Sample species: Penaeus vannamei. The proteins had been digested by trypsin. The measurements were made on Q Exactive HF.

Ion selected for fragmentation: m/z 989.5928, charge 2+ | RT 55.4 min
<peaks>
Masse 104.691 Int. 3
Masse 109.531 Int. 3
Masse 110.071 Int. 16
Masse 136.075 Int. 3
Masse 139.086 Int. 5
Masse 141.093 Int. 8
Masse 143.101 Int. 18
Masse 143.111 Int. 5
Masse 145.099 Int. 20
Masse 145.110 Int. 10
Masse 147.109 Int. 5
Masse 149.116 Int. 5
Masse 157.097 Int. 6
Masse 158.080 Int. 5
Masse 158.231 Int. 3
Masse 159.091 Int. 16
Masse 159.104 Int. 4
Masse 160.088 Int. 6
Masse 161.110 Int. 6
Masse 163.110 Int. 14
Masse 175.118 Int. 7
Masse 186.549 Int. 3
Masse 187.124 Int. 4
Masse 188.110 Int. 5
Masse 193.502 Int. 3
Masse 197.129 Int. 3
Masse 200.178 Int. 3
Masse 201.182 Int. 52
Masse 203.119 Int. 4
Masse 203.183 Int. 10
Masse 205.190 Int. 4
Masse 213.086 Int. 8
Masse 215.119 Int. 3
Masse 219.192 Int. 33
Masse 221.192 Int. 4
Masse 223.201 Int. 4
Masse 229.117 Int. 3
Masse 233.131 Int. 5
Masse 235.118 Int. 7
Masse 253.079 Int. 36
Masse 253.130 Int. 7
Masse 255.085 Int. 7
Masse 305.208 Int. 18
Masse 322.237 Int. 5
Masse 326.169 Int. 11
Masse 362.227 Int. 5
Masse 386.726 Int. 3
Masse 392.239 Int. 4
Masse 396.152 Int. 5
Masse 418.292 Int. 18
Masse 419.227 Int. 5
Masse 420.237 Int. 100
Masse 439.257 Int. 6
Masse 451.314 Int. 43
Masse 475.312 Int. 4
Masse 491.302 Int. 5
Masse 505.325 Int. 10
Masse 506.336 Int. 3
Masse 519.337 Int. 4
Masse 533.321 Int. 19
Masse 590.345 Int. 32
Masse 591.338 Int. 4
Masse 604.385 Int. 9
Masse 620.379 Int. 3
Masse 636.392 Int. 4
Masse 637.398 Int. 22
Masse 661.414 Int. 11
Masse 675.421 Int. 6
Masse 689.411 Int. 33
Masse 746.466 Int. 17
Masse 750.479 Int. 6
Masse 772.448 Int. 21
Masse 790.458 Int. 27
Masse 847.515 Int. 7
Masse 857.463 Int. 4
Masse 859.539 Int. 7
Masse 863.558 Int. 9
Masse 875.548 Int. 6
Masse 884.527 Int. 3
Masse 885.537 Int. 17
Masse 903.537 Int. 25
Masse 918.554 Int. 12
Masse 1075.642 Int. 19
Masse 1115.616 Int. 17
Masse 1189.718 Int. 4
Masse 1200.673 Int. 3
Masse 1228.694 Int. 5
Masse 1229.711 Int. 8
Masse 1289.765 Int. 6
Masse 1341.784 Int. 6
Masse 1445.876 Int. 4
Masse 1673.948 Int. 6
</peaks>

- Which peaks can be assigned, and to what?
  157.097 -> int(GV), 159.091 -> imm W, 213.086 -> int(PD), 229.117 -> int(DL), 305.208 -> cleaved tag, 326.169 -> int(LPD), 392.239 -> a1, 420.237 -> b1, 451.314 -> y1, 505.325 -> a2, 533.321 -> b2, 590.345 -> b3, 620.379 -> y2-NH3, 636.392 -> y8-H2O^2, 637.398 -> y2, 661.414 -> a4, 689.411 -> b4, 750.479 -> y3, 772.448 -> b5-H2O, 790.458 -> b5, 863.558 -> y4, 875.548 -> a6, 885.537 -> b6-H2O, 903.537 -> b6, 1075.642 -> y6, 1115.616 -> b8, 1228.694 -> b9, 1289.765 -> y8, 1341.784 -> b10, 1445.876 -> y10

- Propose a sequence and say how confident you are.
  [iTRAQ8plex]-DIGVTLPDLLWK[iTRAQ8plex] [very high]

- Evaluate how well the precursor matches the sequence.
  Error in ppm: -2.5 (calculated m/z 989.5953).

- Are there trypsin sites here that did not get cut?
  There are none.

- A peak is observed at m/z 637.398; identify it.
  m/z 637.398 is due to y2, that is, the last 2 residues (WK), charge 1+.